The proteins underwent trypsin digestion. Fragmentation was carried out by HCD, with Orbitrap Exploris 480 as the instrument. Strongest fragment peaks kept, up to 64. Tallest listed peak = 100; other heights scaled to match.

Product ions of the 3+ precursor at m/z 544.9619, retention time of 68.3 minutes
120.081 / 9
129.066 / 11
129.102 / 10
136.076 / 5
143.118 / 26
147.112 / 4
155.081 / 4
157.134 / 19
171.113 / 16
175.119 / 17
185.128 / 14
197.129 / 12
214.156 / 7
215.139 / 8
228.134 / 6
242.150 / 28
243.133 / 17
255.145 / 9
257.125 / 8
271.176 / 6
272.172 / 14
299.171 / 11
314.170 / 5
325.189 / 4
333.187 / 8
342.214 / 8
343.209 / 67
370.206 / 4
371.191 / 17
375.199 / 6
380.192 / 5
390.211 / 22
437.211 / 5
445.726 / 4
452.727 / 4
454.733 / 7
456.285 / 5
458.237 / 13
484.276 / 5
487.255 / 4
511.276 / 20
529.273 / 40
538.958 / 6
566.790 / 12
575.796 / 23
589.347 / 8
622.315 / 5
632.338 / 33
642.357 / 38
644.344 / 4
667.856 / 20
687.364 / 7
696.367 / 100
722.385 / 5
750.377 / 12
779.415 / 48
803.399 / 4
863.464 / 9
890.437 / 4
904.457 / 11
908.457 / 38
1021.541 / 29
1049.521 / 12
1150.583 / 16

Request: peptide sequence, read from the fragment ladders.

Charge 3+ and m/z 544.9619 put the neutral mass of the precursor at 1631.864 Da.

y series | from C-terminus | start H2O + H+ (19.018):
y1 175.119: +156.101 = R
y2 272.172: +97.053 = P
y3 343.209: +71.037 = A
y4 458.237: +115.028 = D
y5 529.273: +71.036 = A
y6 642.357: +113.084 = L/I
y7 779.415: +137.058 = H
y8 908.457: +129.042 = E
y9 1021.541: +113.084 = L/I
y10 1150.583: +129.042 = E
From the last y ion to the intact peptide (MH+): 482.29 = an unread stretch

For the b series, read from the N-terminus and start from a proton (1.007):
b? 129.066: +128.059 = maybe Q, or A + G; order not shown
b? 242.150: +113.084 = L/I
b? 299.171: +57.021 = G
b? 370.206: +71.035 = A

Between the cleavages of b 370.206 and y 1150.583, by the precursor mass: 113.09 = L/I

Together the steps give (128.059 Da)LGALELEHLADAPR, with each open stretch written as its mass. Leu and Ile weigh the same, so both are written L.

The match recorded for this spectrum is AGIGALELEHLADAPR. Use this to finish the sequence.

AG accounts for the 128.059 gap (calc. 128.059).
Peptide mass: 1631.863 Da (calculated).

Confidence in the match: almost certain, 99%
Explained peaks: 129.066 b2; 143.118 internal GI-28; 157.134 internal AL-28; 171.113 internal GI; 175.119 y1; 185.128 internal AL; 214.156 a3; 215.139 internal LE-28; 228.134 internal GIG; 242.150 b3; 243.133 internal LE; 255.145 y2-17; 271.176 a4; 272.172 y2; 299.171 b4; 314.170 internal ALE; 342.214 a5; 343.209 y3; 370.206 b5; 371.191 internal GALE; 380.192 internal LEH; 390.211 y7^2+; 437.211 internal HLAD; 445.726 y8-18^2+; 454.733 y8^2+; 458.237 y4; 487.255 b10-18^2+; 511.276 y9^2+; 529.273 y5; 538.958 prec-18^3+; 566.790 y10-18^2+; 575.796 y10^2+; 632.338 y11^2+; 642.357 y6; 667.856 y12^2+; 687.364 y13-18^2+; 696.367 y13^2+; 779.415 y7; 908.457 y8; 1021.541 y9; 1150.583 y10